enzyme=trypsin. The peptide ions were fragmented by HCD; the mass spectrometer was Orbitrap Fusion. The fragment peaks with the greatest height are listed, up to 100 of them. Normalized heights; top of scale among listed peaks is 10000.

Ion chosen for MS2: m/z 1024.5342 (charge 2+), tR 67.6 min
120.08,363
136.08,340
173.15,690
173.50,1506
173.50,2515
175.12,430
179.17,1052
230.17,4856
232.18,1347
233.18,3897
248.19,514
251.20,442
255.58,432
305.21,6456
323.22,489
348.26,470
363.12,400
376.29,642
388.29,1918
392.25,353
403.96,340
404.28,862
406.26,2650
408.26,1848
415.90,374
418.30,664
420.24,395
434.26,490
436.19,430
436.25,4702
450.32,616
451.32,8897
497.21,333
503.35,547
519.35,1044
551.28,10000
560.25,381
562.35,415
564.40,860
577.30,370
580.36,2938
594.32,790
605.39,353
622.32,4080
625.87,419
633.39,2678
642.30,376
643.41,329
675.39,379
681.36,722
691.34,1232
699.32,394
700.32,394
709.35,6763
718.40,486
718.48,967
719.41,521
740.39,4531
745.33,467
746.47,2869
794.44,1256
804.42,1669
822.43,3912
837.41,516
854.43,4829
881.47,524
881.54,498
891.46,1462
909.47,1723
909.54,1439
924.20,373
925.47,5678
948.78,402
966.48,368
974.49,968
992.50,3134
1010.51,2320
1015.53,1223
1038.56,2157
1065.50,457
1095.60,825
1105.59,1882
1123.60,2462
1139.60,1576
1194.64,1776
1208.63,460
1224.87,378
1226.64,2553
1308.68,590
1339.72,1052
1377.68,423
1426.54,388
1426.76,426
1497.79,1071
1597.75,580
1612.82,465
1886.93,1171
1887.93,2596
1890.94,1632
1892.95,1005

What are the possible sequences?
- [+304.2071]-MDASLSTLANC[+57.0215]EK[+304.2071] (0.99)

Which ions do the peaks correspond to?
305.21 is tag ion, 408.26 is a1+, 436.25 is b1+, 451.32 is y1+, 551.28 is b2+, 562.35 is y2-H2O+, 580.36 is y2+, 594.32 is a3+, 622.32 is b3+, 681.36 is a4+, 691.34 is b4-H2O+, 709.35 is b4+, 740.39 is y3+, 794.44 is a5+, 804.42 is b5-H2O+, 822.43 is b5+, 837.41 is y4-NH3+, 854.43 is y4+, 881.47 is a6+, 891.46 is b6-H2O+, 909.47 is b6+, 925.47 is y5+, 992.50 is b7-H2O+, 1010.51 is b7+, 1015.53 is parent-H2O++, 1038.56 is y6+, 1095.60 is a8+, 1105.59 is b8-H2O+, 1123.60 is b8+, 1139.60 is y7+, 1194.64 is b9+, 1208.63 is y8-H2O+, 1226.64 is y8+, 1308.68 is b10+, 1339.72 is y9+, 1426.76 is y10+, 1497.79 is y11+, 1597.75 is b12+, 1612.82 is y12+

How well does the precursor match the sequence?
The calculated m/z equals 1024.5360; accordingly, the error equals -1.8 ppm.

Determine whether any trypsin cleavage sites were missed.
Count: 0.

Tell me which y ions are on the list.
y1, y2, y3, y4, y5, y6, y7, y8, y9, y10, y11 and y12.